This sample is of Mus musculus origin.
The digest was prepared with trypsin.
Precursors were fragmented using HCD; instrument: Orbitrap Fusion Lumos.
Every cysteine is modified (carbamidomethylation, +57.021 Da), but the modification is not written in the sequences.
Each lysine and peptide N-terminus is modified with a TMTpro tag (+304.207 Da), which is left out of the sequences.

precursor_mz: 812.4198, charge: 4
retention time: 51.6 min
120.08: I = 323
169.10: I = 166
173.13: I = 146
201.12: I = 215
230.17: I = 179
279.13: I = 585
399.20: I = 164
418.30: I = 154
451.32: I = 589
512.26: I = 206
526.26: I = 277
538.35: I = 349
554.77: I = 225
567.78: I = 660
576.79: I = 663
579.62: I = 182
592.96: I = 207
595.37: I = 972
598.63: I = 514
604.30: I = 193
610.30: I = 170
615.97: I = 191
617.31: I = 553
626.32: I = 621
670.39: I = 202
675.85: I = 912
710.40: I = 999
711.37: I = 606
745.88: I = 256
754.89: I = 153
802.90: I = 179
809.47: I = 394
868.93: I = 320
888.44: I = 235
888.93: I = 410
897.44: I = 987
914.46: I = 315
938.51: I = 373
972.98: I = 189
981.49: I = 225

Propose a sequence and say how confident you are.
LHDEDHTVVASNNGPAFTVEVDGSK [confident, 99%]

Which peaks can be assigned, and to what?
F immonium (120.08), PA internal (169.10), TV-28 internal (173.13), TV internal (201.12), b1 (418.30), y1 (451.32), b6(2+) (526.26), y2 (538.35), b7-18(2+) (567.78), b7(2+) (576.79), b13(3+) (579.62), y3 (595.37), b14(3+) (598.63), b8-18(2+) (617.31), b8(2+) (626.32), b3 (670.39), b9(2+) (675.85), y4 (710.40), b10(2+) (711.37), b11-18(2+) (745.88), b11(2+) (754.89), b12-18(2+) (802.90), y5 (809.47), b13(2+) (868.93), b14-18(2+) (888.44), b14-17(2+) (888.93), b14(2+) (897.44), b5 (914.46), y6 (938.51), b16-17(2+) (972.98), b16(2+) (981.49)

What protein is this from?
Propionyl-CoA carboxylase alpha chain, mitochondrial (Pcca, Q91ZA3), residues 561 to 585.